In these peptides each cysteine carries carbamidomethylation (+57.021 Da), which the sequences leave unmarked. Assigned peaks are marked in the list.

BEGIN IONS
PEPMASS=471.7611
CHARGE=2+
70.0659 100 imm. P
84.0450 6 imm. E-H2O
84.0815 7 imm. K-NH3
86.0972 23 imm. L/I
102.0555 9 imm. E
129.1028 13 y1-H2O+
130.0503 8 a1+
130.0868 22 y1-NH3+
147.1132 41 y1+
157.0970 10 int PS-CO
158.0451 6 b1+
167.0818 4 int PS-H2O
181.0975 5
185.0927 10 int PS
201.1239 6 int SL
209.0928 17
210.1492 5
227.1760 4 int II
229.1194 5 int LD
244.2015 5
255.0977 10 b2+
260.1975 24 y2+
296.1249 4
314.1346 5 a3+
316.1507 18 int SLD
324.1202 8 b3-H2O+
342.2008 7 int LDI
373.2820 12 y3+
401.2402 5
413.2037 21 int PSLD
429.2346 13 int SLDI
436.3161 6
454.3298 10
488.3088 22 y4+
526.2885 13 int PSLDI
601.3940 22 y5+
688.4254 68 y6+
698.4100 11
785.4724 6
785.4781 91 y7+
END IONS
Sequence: [Formyl]-EPSLDIIK 90%
Mods: formylation on the N-terminus | Calculated mass: 941.5070 Da | Mass error: +0.7 ppm | Cleavages seen: 7 of 7 | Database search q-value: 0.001

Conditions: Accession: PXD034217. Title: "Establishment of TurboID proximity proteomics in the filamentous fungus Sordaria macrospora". The sample material stems from Sordaria macrospora. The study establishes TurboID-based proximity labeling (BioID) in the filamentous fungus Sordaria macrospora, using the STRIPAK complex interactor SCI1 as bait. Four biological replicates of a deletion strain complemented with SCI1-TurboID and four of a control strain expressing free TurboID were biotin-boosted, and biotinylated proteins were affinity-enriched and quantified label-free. The sample: material: mycelium; medium: Sordaria Westergaard's medium with 50 nM biotin and 40 mg/L arginine; time: 4 days growth; treatment: biotin boost 10 µM, 30 min; extract: biotin affinity purification (Strep-Tactin). Proteolytic enzyme: trypsin. Mass spectrometer: Q Exactive HF. The software merged each recognised isotope cluster into one peak at charge 1.